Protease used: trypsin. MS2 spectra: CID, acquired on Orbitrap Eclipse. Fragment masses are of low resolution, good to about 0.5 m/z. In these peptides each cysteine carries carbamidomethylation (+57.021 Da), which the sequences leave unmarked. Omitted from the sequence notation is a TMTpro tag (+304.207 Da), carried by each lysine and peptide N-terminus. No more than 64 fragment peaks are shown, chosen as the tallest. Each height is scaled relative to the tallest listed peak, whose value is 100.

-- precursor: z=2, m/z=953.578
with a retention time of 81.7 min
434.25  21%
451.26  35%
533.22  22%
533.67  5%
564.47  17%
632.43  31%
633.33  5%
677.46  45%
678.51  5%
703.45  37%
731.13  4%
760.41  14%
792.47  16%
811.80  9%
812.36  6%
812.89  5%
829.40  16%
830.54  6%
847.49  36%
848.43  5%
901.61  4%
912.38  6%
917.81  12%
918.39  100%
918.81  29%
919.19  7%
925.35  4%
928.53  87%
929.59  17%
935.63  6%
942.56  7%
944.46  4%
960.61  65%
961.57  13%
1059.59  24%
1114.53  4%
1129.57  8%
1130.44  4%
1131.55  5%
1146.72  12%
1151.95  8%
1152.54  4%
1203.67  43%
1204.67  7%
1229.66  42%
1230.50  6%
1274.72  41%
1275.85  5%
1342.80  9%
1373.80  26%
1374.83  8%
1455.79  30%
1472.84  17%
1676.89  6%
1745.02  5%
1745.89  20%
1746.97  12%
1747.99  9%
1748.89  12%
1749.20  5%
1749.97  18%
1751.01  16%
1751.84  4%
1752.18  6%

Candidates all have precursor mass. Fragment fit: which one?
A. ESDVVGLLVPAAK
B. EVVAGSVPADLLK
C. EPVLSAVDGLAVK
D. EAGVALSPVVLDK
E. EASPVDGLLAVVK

Candidate B. The counts of b and y ions that match are 4 for A, 21 for B, 6 for C, 4 for D and 5 for E.

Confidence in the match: very strong
Matched peaks: 451.26: y1, 564.47: y2, 677.46: y3, 792.47: y4, 960.61: y6, 1059.59: y7, 1146.72: y8, 1203.67: y9, 1274.72: y10, 1373.80: y11, 1472.84: y12, 434.25: b1, 533.22: b2, 632.43: b3, 703.45: b4, 760.41: b5, 847.49: b6, 1114.53: b9, 1229.66: b10, 1342.80: b11, 1455.79: b12, 942.56: y6-H2O, 1129.57: y8-NH3, 829.40: b6-H2O, 928.53: b7-H2O, 944.46: precursor-H2O^2, 633.33: b3 M+1, 678.51: y3 M+1, 830.54: b6-H2O M+1, 848.43: b6 M+1, 929.59: b7-H2O M+1, 961.57: y6 M+1, 1130.44: y8-NH3 M+1, 1204.67: y9 M+1, 1230.50: b10 M+1, 1275.85: y10 M+1, 1374.83: y11 M+1